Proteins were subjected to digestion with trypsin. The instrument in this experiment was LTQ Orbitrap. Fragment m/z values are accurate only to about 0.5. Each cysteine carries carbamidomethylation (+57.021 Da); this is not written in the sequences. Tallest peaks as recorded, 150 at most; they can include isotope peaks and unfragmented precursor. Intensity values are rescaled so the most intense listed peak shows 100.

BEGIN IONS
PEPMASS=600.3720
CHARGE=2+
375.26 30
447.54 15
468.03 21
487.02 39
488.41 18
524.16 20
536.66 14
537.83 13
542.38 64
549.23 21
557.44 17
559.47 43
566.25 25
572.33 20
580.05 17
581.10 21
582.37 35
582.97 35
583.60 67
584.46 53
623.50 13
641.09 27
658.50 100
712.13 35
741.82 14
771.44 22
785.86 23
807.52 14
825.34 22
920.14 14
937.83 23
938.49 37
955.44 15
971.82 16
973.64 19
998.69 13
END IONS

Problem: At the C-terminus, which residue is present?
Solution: Arginine, written R.

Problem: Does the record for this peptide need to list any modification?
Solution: None.

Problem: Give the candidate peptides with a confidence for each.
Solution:
* LLDSIVALLSR - 99%

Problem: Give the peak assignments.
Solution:
375.26 → y3
488.41 → y4
559.47 → y5
658.50 → y6
771.44 → y7
973.64 → y9
542.38 → b5
825.34 → b8
938.49 → b9
623.50 → b6-H2O
807.52 → b8-H2O

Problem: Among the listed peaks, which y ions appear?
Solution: y3, y4, y5, y6, y7 and y9.

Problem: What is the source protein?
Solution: Importin N-terminal domain-containing protein (OsJ_01025, B9EUK1), residues 879 to 889 (not unique: other genes encoding it, 1).

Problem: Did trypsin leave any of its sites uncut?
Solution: Missed sites: 0.

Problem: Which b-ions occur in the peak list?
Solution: b5, b8 and b9.